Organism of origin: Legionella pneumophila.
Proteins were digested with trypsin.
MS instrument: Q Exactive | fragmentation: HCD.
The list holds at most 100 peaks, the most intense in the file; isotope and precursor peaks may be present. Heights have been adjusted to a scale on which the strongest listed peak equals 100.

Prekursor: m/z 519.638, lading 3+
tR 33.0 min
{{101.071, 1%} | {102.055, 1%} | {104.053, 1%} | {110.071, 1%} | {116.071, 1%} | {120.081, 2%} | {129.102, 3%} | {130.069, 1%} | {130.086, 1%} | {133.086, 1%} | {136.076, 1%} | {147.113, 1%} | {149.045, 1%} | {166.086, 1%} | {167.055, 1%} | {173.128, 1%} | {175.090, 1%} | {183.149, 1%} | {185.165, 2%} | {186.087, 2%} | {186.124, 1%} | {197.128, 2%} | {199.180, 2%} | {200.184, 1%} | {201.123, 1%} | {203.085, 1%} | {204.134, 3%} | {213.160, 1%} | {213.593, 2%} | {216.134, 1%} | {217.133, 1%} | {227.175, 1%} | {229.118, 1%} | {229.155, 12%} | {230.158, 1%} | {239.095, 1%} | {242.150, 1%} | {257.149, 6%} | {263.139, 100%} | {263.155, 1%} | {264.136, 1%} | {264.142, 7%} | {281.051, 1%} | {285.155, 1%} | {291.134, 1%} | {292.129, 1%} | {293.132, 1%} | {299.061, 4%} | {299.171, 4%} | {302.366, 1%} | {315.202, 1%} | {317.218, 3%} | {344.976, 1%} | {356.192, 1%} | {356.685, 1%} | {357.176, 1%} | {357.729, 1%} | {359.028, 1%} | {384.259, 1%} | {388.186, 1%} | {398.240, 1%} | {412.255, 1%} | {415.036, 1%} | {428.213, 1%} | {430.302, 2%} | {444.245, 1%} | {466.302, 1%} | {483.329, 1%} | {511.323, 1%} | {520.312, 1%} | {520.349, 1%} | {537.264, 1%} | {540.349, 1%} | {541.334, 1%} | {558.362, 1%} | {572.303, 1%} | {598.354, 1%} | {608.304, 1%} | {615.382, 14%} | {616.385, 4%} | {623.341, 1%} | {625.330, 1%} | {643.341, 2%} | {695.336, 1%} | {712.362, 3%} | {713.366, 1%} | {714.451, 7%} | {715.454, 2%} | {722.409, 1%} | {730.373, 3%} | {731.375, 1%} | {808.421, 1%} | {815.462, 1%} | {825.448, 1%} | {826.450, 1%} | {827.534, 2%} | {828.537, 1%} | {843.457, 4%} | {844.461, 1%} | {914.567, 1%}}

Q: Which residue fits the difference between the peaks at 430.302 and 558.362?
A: Gap of 128.060 observed, consistent with residue mass 128.059 for glutamine (Q).

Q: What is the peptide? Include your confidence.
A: SKVEQASLVGQLLGK
Confidence: 99%
Not ruled out: n/a

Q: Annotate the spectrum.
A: Q immonium = 101.07, E immonium = 102.06, y1-18 = 129.10, y1-17 = 130.09, y1 = 147.11, y2-18 = 186.12, y2 = 204.13, b2 = 216.13, int(VGQ) = 285.16, int(GQL) = 299.17, b3 = 315.20, y3 = 317.22, b7-18^2 = 356.69, b7-17^2 = 357.18, y7^2 = 357.73, int(LVGQ) = 398.24, int(GQLL) = 412.26, int(VEQA) = 428.21, y4 = 430.30, b4 = 444.25, y5-17 = 541.33, y5 = 558.36, b5 = 572.30, y6-17 = 598.35, y6 = 615.38, y6 13C = 616.39, b6-18 = 625.33, b6 = 643.34, b7-18 = 712.36, b7-18 13C = 713.37, y7 = 714.45, y7 13C = 715.45, b7 = 730.37, b7 13C = 731.38, a8 = 815.46, b8-18 = 825.45, b8-18 13C = 826.45, y8 = 827.53, y8 13C = 828.54, b8 = 843.46, b8 13C = 844.46, y9 = 914.57

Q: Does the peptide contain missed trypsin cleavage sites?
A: 1; cleavage was missed after K2.

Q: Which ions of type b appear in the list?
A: b2, b3, b4, b5, b6, b7 and b8.